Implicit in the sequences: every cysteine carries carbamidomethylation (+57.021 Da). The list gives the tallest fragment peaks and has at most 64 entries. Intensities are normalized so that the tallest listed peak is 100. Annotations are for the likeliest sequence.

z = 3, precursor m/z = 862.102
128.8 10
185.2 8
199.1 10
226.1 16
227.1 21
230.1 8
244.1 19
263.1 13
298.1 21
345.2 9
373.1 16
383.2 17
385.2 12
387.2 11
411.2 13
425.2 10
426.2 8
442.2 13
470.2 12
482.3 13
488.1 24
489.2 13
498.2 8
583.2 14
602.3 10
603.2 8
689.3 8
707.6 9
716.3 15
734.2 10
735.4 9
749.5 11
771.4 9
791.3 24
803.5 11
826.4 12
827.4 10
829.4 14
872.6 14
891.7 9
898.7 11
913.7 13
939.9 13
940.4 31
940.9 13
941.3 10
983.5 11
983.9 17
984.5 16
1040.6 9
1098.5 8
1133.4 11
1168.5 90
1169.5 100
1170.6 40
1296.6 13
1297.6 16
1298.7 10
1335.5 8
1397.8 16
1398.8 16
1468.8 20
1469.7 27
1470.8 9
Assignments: b2-H2O at 226.1 | b2-NH3 at 227.1 | b2 at 244.1 | b3-H2O at 373.1 | y3 at 387.2 | b4-H2O at 488.1 | y5 at 602.3 | b6-NH3 at 689.3 | y6 at 716.3 | y14++ at 791.3 | b7 at 803.5 | y7 at 829.4 | y16++ at 891.7 | y17++ at 940.4 | b10-H2O at 1098.5 | y10 at 1168.5 | b11-H2O at 1169.5 | b11-H2O isotope at 1170.6 | y11 at 1296.6 | y12 at 1397.8 | y13 at 1468.8
Suggested sequence: ENFDLSPEAIATKPEIINQSPDR
Confidence: 99%
Other contenders: -
Modified residues: none; Calculated mass: 2583.2817 Da; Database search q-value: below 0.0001; From protein: Methyltransferase type 11 (Tery_1479, Q115Q6); Residues: 732-754; Observed mass: 2583.284 Da

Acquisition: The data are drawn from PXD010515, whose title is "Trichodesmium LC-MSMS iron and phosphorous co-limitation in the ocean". This sample is of Trichodesmium erythraeum IMS101 origin. Trichodesmium erythraeum IMS101 was grown under replete, iron-limited, phosphorus-limited and Fe/P co-limited conditions. Cell lines had been selected under 380 or 750 ppm CO2 for about 7 years. The study compares label-free proteomes across nutrient and CO2 treatments with three biological replicates each. Sample conditions: strain: IMS101. Digestion protease: trypsin. Mass spectrometer used: Orbitrap Fusion. Fragment tolerance: 0.5 m/z.